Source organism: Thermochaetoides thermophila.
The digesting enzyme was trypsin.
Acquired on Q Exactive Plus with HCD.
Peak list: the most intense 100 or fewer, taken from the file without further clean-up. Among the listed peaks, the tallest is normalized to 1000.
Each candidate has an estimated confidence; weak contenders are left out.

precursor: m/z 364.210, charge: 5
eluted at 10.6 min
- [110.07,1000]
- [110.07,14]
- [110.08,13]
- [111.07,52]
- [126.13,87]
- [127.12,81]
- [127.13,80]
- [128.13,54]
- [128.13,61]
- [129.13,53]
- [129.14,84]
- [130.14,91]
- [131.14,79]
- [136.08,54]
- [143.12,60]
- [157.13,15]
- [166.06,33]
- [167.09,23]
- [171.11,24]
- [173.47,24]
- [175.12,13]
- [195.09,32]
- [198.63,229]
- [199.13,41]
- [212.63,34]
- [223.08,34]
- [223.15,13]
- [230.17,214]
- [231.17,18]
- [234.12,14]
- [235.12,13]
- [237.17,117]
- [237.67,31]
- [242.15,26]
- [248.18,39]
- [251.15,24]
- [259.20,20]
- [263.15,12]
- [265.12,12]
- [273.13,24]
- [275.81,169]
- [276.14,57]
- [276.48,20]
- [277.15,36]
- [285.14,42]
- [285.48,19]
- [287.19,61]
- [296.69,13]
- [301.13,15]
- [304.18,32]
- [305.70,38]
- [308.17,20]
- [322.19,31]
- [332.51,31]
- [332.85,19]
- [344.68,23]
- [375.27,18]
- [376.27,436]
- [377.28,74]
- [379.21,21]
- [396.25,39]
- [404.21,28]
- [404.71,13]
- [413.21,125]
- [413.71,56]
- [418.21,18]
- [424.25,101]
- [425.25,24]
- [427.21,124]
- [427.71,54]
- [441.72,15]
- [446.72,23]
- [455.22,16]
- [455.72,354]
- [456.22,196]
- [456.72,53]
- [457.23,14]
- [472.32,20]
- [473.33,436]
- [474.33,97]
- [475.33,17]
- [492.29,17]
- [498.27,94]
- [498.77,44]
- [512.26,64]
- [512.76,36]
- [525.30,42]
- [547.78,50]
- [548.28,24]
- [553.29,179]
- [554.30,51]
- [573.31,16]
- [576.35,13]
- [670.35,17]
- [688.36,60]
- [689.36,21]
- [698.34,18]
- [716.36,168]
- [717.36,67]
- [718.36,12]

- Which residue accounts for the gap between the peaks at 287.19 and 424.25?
  A difference of 137.06 is observed; it matches histidine (H), residue mass 137.06.

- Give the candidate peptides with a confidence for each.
  * [+229.1629]-GHEYHGIAIHPK[+229.1629] - almost certain, 99%

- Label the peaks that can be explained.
  - imm(H), 110.07
- y(1), 376.27
- y(2), 473.33
- b(6) 2+, 455.72
- tag ion, 230.17
- b(6) 2+ iso1, 456.22
- b(3), 553.29
- b(4), 716.36
- b(5) 2+, 427.21
- y(2) 2+, 237.17
- b(2), 424.25
- y(2) iso1, 474.33
- reporter, 130.14
- reporter, 126.13
- reporter, 129.14
- reporter, 127.12
- reporter, 127.13
- reporter, 131.14
- y(1) iso1, 377.28
- b(4) iso1, 717.36
- b(7) 2+, 512.26
- b(1), 287.19
- reporter, 128.13
- internal GI-CO, 143.12
- a(4), 688.36
- imm(Y), 136.08
- b(5) 2+ iso1, 427.71
- reporter, 128.13
- b(6) 2+ iso2, 456.72
- reporter, 129.13
- imm(H) iso1, 111.07
- b(3) iso1, 554.30
- b(8) 2+, 547.78
- a(3), 525.30
- b(5) 3+, 285.14
- a(2), 396.25
- y(3) 2+, 305.70
- b(7) 2+ iso1, 512.76
- b(2) 2+, 212.63
- internal HG, 195.09
- internal AIH, 322.19
- y(2) 2+ iso1, 237.67
- internal GIA, 242.15
- b(2) iso1, 425.25
- internal YH-CO, 273.13
- internal GI, 171.11
- internal IH, 251.15
- b(8) 2+ iso1, 548.28
- internal HG-CO, 167.09
- b(6)-H2O 2+, 446.72
- a(4) iso1, 689.36
- internal HGIA, 379.21
- a(1), 259.20
- internal HGI, 308.17
- b(5) 3+ iso1, 285.48
- b(5)-H2O 2+, 418.21
- b(4)-H2O, 698.34
- tag ion iso1, 231.17
- y(2) iso2, 475.33
- internal YH, 301.13
- b(6) 2+ iso3, 457.23
- internal HP, 235.12
- internal IH-CO, 223.15
- b(4) iso2, 718.36

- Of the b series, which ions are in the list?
  b1, b2, b3, b4, b5, b6, b7 and b8.

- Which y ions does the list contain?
  y1, y2 and y3.

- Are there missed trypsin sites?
  The peptide contains none.

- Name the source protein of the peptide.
  Major facilitator superfamily (MFS) profile domain-containing protein (CTHT_0003630, G0RZN8, Chaetomium thermophilum), residues 566 to 577.